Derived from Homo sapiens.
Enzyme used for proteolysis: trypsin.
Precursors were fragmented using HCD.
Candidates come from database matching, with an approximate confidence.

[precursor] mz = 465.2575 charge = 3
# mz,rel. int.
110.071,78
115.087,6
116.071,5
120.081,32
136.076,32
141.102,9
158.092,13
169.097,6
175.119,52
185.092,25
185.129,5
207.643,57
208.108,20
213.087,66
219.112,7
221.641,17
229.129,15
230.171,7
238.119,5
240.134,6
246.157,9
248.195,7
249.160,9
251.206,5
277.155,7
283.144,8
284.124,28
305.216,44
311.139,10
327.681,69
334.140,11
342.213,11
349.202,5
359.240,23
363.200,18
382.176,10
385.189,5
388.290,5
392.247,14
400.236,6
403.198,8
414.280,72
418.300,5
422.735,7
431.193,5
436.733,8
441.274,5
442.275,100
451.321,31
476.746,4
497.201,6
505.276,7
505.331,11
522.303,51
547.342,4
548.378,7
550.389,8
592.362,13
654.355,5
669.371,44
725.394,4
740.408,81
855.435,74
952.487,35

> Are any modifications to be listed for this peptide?
Yes. Modification list: a TMTpro tag on the N-terminus.

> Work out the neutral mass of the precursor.
Taking the proton mass 1.00728 off the m/z and then multiplying by 3 gives 1392.751 Da.

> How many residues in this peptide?
The peptide is 9 residues long.

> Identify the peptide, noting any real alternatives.
[TMTpro]-HPDAFYLAR
Estimated probability: 99%

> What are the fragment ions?
immonium H	110.071
immonium F	120.081
immonium Y	136.076
y1-NH3	158.092
y1	175.119
internal PD-CO	185.092
internal LA	185.129
internal PD	213.087
internal AF	219.112
b1^2	221.641
y2-NH3	229.129
y2	246.157
internal YL-CO	249.160
internal YL	277.155
internal FY-CO	283.144
internal PDA	284.124
cleaved tag	305.216
internal FY	311.139
b3^2	327.681
internal DAF	334.140
y3-NH3	342.213
y3	359.240
b4^2	363.200
internal AFY	382.176
a1	414.280
internal PDAF	431.193
b5^2	436.733
b1	442.275
y8^2	476.746
internal DAFY	497.201
y4-NH3	505.276
y4	522.303
b3	654.355
y5	669.371
b4	725.394
y6	740.408
y7	855.435
y8	952.487

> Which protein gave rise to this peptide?
Microspherule protein 1 (MCRS1, Q96EZ8), residues 238 to 246.

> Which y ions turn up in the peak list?
y1, y2, y3, y4, y5, y6, y7 and y8.

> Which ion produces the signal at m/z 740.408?
m/z 740.408: y6, the last 6 residues (AFYLAR), charge 1+.